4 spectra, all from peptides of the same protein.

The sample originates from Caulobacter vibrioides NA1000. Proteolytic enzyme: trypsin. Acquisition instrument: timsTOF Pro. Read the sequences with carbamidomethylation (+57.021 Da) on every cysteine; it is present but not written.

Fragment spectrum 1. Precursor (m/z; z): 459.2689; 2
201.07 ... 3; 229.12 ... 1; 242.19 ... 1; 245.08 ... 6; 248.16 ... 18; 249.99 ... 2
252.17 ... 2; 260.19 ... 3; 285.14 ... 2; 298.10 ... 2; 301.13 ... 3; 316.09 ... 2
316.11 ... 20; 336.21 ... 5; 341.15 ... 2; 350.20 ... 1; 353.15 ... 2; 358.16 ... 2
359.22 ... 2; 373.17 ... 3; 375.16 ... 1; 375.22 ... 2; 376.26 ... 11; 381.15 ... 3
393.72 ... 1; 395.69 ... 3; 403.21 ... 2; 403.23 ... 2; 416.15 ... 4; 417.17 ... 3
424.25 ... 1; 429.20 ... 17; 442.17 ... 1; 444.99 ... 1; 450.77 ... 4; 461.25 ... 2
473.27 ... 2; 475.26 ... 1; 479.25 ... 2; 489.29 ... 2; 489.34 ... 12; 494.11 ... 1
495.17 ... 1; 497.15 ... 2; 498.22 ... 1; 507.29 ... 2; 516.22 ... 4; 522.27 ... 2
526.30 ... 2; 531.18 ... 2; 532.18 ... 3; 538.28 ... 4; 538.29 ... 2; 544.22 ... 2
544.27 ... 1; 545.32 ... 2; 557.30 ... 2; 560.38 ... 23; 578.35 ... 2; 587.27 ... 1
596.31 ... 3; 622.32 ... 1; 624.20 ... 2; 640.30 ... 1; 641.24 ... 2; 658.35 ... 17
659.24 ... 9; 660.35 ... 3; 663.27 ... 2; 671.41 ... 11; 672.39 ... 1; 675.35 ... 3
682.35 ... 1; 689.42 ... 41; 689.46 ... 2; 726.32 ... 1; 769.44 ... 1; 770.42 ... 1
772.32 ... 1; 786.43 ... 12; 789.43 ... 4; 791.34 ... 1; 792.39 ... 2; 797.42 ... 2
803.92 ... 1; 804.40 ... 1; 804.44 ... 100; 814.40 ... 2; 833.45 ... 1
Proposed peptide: IDEALKTK (prob. 99%)
Peak identities:
| m/z | ion |
|---|---|
| 229.12 | b2 |
| 245.08 | internal DE |
| 248.16 | y2 |
| 298.10 | internal DEA-H2O |
| 316.11 | internal DEA |
| 336.21 | y6-H2O^2 |
| 358.16 | b3 |
| 359.22 | y3-NH3 |
| 376.26 | y3 |
| 393.72 | y7-H2O^2 |
| 429.20 | b4 |
| 489.34 | y4 |
| 560.38 | y5 |
| 671.41 | y6-H2O |
| 672.39 | y6-NH3 |
| 689.42 | y6 |
| 786.43 | y7-H2O |
| 804.44 | y7 |
Probably mixed in: GADHYDLK (2+), giving y3 375.22, b5 544.22, b6 659.24, y5 675.35, b7 772.32

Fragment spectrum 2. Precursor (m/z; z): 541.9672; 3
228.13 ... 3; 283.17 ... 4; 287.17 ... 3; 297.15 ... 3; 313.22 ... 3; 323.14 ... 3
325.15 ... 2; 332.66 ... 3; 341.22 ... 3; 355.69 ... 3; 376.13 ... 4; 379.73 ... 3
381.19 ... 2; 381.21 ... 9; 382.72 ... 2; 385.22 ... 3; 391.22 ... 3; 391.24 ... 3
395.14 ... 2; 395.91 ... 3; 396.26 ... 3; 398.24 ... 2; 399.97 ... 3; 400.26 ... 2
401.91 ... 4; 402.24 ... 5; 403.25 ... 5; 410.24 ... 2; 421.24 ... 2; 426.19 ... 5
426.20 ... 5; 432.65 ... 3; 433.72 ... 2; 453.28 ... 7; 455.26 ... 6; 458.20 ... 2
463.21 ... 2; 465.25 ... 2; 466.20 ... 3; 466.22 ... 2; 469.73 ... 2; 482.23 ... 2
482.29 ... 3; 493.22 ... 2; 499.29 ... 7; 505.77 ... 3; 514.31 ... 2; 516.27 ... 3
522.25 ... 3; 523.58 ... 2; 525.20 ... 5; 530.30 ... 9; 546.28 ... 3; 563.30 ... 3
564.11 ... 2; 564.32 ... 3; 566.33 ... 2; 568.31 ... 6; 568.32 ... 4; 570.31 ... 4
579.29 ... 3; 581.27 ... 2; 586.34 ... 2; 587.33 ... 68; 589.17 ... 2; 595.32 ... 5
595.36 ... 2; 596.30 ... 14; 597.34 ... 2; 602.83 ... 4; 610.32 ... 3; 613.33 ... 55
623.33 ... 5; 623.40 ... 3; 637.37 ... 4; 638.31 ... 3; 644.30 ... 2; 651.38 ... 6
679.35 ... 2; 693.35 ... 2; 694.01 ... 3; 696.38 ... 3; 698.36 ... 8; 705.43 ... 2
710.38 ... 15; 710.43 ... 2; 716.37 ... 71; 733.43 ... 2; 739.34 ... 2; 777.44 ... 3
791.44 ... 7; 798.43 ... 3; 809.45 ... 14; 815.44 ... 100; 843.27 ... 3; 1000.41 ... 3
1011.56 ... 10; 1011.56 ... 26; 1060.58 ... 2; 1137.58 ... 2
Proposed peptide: ASGLGLNPVVEGQNLR (prob. 99%)
Peak identities:
| m/z | ion |
|---|---|
| 385.22 | y3-NH3 |
| 402.24 | y3 |
| 410.24 | internal NPVV |
| 499.29 | b6 |
| 530.30 | y4 |
| 563.30 | y10^2 |
| 587.33 | y5 |
| 595.32 | b7-H2O |
| 596.30 | b7-NH3 |
| 610.32 | internal PVVEGQ |
| 613.33 | b7 |
| 693.35 | b8-NH3 |
| 696.38 | y13-NH3^2 |
| 698.36 | y6-H2O |
| 710.38 | b8 |
| 716.37 | y6 |
| 791.44 | b9-H2O |
| 809.45 | b9 |
| 815.44 | y7 |
| 1011.56 | y9 |

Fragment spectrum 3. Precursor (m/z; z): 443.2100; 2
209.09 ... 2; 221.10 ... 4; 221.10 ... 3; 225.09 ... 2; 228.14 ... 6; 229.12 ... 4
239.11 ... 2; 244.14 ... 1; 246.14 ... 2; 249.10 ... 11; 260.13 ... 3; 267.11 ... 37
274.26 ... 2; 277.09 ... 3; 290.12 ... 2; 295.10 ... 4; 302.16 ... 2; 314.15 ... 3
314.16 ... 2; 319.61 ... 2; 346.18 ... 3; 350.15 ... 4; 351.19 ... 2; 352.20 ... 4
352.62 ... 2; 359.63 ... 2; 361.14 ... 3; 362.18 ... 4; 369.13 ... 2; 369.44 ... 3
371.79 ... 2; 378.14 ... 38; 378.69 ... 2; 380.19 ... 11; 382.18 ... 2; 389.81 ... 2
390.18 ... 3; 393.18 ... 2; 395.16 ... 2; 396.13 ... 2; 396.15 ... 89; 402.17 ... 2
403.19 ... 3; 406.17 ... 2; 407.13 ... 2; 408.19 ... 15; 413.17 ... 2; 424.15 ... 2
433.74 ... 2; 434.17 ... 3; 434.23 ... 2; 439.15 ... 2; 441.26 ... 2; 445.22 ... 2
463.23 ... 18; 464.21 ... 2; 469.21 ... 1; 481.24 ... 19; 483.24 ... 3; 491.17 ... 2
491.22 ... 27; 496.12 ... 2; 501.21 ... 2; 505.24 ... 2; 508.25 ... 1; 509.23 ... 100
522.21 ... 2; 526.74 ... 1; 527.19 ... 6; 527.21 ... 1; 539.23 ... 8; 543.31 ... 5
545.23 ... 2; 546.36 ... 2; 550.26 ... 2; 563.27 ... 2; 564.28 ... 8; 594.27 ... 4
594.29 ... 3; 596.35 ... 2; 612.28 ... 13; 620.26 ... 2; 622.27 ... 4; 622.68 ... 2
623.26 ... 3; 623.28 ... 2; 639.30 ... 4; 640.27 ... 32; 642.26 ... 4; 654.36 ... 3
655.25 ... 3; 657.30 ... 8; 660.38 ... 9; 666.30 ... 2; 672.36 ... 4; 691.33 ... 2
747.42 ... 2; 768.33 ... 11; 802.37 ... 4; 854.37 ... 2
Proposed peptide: EHEIMQV (prob. 98%)
Peak identities:
| m/z | ion |
|---|---|
| 228.14 | y2-H2O |
| 229.12 | y2-NH3 |
| 239.11 | a2 |
| 246.14 | y2 |
| 249.10 | b2-H2O |
| 267.11 | b2 |
| 362.18 | internal HEI-H2O |
| 378.14 | b3-H2O |
| 378.69 | y6^2 |
| 380.19 | internal HEI |
| 396.15 | b3 |
| 481.24 | a4 |
| 491.22 | b4-H2O |
| 509.23 | b4 |
| 612.28 | a5 |
| 622.27 | b5-H2O |
| 640.27 | b5 |
| 768.33 | b6 |

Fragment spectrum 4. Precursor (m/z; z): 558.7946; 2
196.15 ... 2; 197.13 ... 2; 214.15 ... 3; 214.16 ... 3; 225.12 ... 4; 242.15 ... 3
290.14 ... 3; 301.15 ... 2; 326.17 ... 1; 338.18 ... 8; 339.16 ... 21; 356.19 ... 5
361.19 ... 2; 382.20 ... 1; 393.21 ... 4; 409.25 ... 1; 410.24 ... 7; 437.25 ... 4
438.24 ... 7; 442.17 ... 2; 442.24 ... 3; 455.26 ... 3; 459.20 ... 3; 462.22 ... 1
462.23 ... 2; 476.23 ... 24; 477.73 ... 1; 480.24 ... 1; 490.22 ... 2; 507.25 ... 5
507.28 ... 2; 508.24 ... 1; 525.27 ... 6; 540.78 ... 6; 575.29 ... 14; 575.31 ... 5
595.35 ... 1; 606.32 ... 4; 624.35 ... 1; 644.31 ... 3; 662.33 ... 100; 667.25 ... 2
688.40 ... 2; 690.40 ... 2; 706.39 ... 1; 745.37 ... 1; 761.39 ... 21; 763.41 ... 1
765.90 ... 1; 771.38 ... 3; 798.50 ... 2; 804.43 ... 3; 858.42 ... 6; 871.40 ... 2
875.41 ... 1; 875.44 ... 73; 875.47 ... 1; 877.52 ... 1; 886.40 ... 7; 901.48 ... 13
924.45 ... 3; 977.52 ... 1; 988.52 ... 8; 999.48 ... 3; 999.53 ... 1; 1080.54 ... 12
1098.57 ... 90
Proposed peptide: QINVSVWDR (prob. 99%)
Peak identities:
| m/z | ion |
|---|---|
| 214.16 | a2 |
| 225.12 | b2-NH3 |
| 242.15 | b2 |
| 290.14 | y2 |
| 301.15 | internal NVS |
| 338.18 | b3-H2O |
| 339.16 | b3-NH3 |
| 356.19 | b3 |
| 437.25 | b4-H2O |
| 438.24 | b4-NH3 |
| 455.26 | b4 |
| 459.20 | y3-NH3 |
| 476.23 | y3 |
| 525.27 | b5-NH3 |
| 575.29 | y4 |
| 624.35 | b6-NH3 |
| 644.31 | y5-H2O |
| 662.33 | y5 |
| 761.39 | y6 |
| 858.42 | y7-NH3 |
| 875.44 | y7 |
| 924.45 | b8-H2O |
| 988.52 | y8 |

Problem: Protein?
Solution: Ribosome-recycling factor (frr, B8GWS0).

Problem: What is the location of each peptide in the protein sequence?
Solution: QINVSVWDR (67-75), ASGLGLNPVVEGQNLR (87-102), IDEALKTK (174-181), EHEIMQV (182-188).

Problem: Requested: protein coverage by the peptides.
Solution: Residues covered: 40; residues in the protein: 188; coverage: 21%.